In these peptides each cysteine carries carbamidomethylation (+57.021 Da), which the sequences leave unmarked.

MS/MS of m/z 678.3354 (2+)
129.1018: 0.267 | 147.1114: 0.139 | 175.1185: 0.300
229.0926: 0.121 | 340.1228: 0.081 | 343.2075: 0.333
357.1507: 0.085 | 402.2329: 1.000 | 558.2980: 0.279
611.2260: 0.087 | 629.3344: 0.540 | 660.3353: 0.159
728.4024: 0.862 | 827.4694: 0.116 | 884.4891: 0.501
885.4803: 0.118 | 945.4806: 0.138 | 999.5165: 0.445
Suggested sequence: NNQDGVVASQPAR, 99%
Modified residues: none; Formula: C54H90N20O21; Calculated monoisotopic mass: 1354.6589 Da; Precursor mass error: -2.0 ppm; Cleavages seen: 9 of 12; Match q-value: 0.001; Termini: one end was not made by the enzyme; Residues the ladder does not order: S9-Q10, P11-A12
Marked peaks: 175.1185 -> y1; 343.2075 -> y3; 558.2980 -> y5; 629.3344 -> y6; 728.4024 -> y7; 827.4694 -> y8; 884.4891 -> y9; 999.5165 -> y10; 229.0926 -> b2; 357.1507 -> b3; 340.1228 -> b3-NH3

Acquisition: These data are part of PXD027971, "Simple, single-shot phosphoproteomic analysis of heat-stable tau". The study's record names Macaca mulatta and Rattus norvegicus. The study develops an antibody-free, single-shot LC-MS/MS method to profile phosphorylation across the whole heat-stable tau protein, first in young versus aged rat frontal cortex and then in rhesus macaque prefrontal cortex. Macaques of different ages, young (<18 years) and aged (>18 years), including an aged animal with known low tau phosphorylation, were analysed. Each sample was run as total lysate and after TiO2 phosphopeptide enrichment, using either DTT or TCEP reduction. Sample details: material: dorsolateral prefrontal cortex; time: 15.5 years of age; age group: young; extract: heat-stable fraction, total lysate (unenriched). Digestion was done with trypsin. Instrument used: Q Exactive.